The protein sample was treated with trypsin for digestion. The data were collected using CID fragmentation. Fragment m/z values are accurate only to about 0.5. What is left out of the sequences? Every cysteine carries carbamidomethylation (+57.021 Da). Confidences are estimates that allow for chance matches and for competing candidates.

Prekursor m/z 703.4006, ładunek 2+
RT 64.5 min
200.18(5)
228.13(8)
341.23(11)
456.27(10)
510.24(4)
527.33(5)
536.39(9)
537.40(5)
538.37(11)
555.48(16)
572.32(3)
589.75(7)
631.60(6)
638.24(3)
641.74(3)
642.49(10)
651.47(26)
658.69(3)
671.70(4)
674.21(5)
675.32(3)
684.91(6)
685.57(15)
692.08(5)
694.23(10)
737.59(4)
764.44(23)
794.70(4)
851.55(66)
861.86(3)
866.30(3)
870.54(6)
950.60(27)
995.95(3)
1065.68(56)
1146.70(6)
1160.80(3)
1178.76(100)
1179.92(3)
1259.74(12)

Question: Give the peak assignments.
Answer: a2 (200.18) | b2 (228.13) | b3 (341.23) | b4 (456.27) | a5 (527.33) | y4 (536.39) | b5-NH3 (538.37) | b5 (555.48) | b6 (642.49) | y5 (651.47) | prec-H2O(2+) (694.23) | b7-H2O (737.59) | y6 (764.44) | y7 (851.55) | b8 (870.54) | y8 (950.60) | y9 (1065.68) | b10 (1146.70) | y10-H2O (1160.80) | y10 (1178.76) | y10 iso1 (1179.92) | b11 (1259.74)

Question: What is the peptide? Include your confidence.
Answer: NILDVSLDYLLK
Reliability: 0.99
Could also be: n/a

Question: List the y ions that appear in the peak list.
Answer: y4, y5, y6, y7, y8, y9 and y10.

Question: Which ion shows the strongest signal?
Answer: Peak m/z 1178.76 -> y10: the last 10 residues (LDVSLDYLLK), charge 1+.

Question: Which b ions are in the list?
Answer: b2, b3, b4, b5, b6, b8, b10 and b11.

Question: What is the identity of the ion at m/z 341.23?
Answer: The annotation at m/z 341.23 is b3, which stands for the first 3 residues (NIL), charge 1+.